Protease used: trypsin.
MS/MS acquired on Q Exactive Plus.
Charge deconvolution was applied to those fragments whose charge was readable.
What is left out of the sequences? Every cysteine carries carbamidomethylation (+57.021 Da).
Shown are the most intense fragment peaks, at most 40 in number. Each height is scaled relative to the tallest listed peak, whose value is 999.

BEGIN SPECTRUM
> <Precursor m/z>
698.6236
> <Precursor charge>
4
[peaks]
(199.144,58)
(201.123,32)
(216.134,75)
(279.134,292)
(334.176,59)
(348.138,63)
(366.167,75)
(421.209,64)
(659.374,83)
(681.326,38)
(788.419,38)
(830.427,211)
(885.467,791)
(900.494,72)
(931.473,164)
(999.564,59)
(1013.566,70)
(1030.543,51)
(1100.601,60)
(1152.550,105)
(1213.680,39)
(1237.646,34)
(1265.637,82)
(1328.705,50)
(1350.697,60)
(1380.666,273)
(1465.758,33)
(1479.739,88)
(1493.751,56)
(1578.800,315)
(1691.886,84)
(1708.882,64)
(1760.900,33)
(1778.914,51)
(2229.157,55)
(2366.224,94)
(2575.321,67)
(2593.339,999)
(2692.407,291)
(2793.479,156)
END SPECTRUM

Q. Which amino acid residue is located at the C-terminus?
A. R, that is, arginine.

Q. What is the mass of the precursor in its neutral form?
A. The neutral mass is 2790.465 Da, from (m/z − 1.00728) × 4.

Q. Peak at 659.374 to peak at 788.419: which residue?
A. The spacing of 129.045 matches glutamate (E), whose residue mass is 129.043.

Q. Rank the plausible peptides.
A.
1. VVGGLHQRPEYNIDISKPELELER | confident, 99%

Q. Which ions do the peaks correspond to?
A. y5 = 659.37, y6 +E = 788.42, y7 +P = 885.47, y8 +K = 1013.57, y9 +S = 1100.60, y10 +I = 1213.68, y11 +D = 1328.71, y18 = 2229.16, y19 +H = 2366.22, y22 +GGL = 2593.34, y23 +V = 2692.41, b2 +VV = 199.14, b12 = 1350.70, b14 +ID = 1578.80, b15 +I = 1691.89, b16 +S = 1778.91, y22-H2O = 2575.32, b16-H2O = 1760.90, int(IS) = 201.12, int(SK) = 216.13

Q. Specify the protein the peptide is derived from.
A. Inorganic triphosphatase (HWQ14_08525, A0A7H8UCU7), residues 74 to 97 (shared; other genes: 2).